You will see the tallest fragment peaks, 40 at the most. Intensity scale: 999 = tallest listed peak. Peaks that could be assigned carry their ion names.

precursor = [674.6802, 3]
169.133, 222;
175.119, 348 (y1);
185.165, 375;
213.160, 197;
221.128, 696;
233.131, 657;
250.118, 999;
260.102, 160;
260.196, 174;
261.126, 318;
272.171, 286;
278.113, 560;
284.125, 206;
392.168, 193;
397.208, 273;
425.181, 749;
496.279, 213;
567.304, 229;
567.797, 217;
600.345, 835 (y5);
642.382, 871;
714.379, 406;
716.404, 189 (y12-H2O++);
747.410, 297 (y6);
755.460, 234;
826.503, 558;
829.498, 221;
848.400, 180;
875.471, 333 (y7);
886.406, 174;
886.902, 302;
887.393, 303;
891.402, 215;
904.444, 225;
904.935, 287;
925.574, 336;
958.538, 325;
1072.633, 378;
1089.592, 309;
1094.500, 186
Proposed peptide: VSEEGAIYNLAQFPISQR - about even, 60%

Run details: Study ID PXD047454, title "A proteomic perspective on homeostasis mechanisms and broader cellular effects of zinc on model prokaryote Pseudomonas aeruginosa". The sample was prepared from Pseudomonas aeruginosa PAO1. Experimental condition: material: cells; medium: M9 minimal medium; time: 16 h (mid-log phase). Digest: trypsin. Acquired on Q Exactive.